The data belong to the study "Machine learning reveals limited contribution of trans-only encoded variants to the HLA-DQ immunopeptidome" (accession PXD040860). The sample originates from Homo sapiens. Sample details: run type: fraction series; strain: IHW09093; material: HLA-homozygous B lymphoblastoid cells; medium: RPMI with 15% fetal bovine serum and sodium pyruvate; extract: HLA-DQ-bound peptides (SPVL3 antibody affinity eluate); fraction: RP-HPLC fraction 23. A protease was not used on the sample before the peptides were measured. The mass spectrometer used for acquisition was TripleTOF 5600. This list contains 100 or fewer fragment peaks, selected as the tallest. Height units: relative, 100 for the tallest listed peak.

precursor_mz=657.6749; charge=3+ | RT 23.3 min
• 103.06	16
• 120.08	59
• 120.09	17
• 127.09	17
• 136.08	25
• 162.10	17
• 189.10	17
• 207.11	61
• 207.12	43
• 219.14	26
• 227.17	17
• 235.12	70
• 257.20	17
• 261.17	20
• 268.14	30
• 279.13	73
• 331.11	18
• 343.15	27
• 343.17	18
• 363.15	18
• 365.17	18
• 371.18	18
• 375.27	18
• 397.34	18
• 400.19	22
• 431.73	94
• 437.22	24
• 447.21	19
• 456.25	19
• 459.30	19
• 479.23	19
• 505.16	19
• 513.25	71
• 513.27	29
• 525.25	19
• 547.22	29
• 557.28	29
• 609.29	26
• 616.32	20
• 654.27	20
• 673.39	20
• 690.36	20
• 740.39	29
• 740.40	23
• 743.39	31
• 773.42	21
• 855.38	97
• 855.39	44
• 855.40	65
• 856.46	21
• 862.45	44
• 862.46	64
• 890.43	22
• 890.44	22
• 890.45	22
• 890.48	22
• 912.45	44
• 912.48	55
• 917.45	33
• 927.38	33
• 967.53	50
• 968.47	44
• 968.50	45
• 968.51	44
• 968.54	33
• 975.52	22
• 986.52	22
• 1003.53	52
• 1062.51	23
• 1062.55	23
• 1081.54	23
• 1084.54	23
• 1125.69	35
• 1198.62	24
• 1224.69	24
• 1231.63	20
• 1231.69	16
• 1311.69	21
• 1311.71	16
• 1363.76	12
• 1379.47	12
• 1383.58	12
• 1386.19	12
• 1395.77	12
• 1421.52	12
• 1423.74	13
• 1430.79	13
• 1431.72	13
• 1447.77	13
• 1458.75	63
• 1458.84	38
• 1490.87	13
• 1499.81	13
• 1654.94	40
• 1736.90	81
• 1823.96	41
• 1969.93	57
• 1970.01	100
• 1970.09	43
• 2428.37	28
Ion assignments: 120.08 imm(F) | 136.08 imm(Y) | 207.11 a2 | 279.13 y2 | 437.22 b8-NH3(2+) | 513.25 y4 | 616.32 b11(2+) | 740.39 y6 | 855.40 y7 | 862.45 a8 | 890.45 b8 | 912.48 y16(2+) | 968.50 y8 | 986.52 b9-NH3 | 1003.53 b9 | 1231.63 b11 | 1458.75 b13 | 1736.90 y15 | 1823.96 y16
First choice: FSGQQRSVILDNLPHPY
Confidence in the match: firm, 99%
Elemental formula: C89H135N25O26
Matched intensity: 28%
Bonds covered: 8 of 16
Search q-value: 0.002
Protein match: Sortilin-related receptor (SORL1, Q92673)
Measured neutral mass: 1970.003 Da